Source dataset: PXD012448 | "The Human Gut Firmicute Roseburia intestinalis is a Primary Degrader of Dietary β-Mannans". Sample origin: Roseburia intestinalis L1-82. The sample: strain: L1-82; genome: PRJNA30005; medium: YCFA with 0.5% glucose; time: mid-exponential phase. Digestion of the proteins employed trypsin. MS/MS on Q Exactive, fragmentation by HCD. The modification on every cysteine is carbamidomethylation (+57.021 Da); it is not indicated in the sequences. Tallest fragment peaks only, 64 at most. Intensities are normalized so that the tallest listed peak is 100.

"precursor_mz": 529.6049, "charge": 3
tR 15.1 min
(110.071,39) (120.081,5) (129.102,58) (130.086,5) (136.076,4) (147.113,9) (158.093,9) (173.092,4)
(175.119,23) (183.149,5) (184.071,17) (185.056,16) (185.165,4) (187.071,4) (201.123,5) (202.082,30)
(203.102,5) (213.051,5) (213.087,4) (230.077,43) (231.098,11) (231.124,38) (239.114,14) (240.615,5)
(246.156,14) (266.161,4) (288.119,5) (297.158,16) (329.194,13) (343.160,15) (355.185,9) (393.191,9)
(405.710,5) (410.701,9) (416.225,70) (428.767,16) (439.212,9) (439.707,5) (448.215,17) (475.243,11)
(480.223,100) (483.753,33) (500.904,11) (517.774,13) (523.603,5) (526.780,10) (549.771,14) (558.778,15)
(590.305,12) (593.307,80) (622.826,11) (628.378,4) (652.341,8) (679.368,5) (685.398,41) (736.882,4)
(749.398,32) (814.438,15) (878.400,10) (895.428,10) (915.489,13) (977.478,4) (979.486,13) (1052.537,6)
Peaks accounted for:
175.119,y1
246.156,y2
393.191,y3
480.223,y4
240.615,y4 2+
593.307,y5
297.158,y5 2+
749.398,y7
979.486,y9
558.778,y10 2+
622.826,y11 2+
679.368,y12 2+
736.882,y13 2+
230.077,b2
343.160,b3
355.185,b6 2+
895.428,b8
448.215,b8 2+
158.093,y1-NH3
329.194,y3-CH4SO
416.225,y4-CH4SO
628.378,y6-CH4SO
685.398,y7-CH4SO
814.438,y8-CH4SO
915.489,y9-CH4SO
526.780,y10-CH4SO 2+
549.771,y10-H2O 2+
213.051,b2-NH3
590.305,b5-H2O
410.701,b7-H2O 2+
878.400,b8-NH3
439.212,b8-H2O 2+
439.707,b8-NH3 2+
202.082,a2
523.603,prec-H2O 3+
187.071,EG internal
201.123,LS internal
203.102,TE-CO internal
213.087,TE-H2O internal
231.098,TE internal
239.114,HT internal
266.161,KH internal
288.119,TEG internal
110.071,Imm-H
Peptide candidates:
1) NDLKHTEGVLSM(+15.99)AR, probability 0.99
Formula: C65H111N21O23S; Theoretical neutral mass: 1585.7882 Da; Mass error: +2.9 ppm; Intensity explained: 74%; Bonds covered: 13 of 13; From protein: Peptidyl-prolyl cis-trans isomerase (ppiB, C7G6M5); Location: 83-96; Taxon: Roseburia intestinalis; Precursor neutral mass: 1585.793 Da